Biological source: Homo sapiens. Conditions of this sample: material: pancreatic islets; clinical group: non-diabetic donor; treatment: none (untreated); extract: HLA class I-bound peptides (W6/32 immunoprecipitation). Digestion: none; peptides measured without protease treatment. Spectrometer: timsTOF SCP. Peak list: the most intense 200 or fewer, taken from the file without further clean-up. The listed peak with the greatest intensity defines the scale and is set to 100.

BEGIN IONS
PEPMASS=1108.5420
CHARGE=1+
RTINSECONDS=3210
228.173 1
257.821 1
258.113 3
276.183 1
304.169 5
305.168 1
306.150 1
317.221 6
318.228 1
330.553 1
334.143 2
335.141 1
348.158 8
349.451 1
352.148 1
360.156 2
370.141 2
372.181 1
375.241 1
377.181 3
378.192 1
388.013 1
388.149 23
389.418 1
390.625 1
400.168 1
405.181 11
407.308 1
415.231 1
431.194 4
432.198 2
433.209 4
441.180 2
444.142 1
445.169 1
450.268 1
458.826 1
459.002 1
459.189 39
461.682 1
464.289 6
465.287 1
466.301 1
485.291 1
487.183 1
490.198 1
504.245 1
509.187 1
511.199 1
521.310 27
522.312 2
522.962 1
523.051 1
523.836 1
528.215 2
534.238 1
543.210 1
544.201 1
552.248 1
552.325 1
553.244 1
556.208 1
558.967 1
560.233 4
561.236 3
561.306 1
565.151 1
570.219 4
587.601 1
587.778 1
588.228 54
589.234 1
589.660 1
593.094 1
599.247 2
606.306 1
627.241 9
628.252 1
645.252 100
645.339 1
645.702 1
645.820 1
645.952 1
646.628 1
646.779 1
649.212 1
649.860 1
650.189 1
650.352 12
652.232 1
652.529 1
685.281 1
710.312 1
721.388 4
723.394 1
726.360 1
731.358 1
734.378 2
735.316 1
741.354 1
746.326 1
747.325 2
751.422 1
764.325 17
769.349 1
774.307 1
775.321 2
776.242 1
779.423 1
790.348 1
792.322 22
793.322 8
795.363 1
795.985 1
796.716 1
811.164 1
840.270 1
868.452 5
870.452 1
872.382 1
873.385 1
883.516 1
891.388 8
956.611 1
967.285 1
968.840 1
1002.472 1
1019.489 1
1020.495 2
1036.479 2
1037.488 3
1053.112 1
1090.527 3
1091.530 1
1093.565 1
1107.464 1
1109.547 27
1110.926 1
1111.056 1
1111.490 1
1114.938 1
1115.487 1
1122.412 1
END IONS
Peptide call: (pyro)-QEFAEGFVKA
Match probability: 0.99
Modified residues: cyclisation to pyroglutamate on the N-terminus | Chemical formula: C52H73N11O16 | Monoisotopic mass: 1107.5237 Da | Mass error: +10.0 ppm | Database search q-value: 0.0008 | Protein match: Transcription factor JunD (JUND, P17535) | Position in protein: 134-143 | Measured neutral mass: 1107.535 Da
Ion assignments:
mz,ion
228.173,int. VK
258.113,int. AEG
304.169,int. GFV
305.168,int. GFV+i
317.221,y3
318.228,y3+i
334.143,int. EGF
335.141,int. EGF+i
348.158,int. EFA
360.156,a3
375.241,int. FVK
388.149,b3
405.181,int. FAEG
431.194,a4
432.198,a4+i
433.209,int. EGFV
459.189,b4
464.289,y4
465.287,y4+i
521.310,y5
522.312,y5+i
560.233,a5
561.236,a5+i
570.219,b5-18
588.228,b5
589.234,b5+i
627.241,b6-18
628.252,b6-18+i
645.252,b6
650.352,y6
721.388,y7
764.325,a7
774.307,b7-18
792.322,b7
793.322,b7+i
868.452,y8
891.388,b8
1002.472,b9-17
1019.489,b9
1090.527,precursor-18
1091.530,precursor-18+i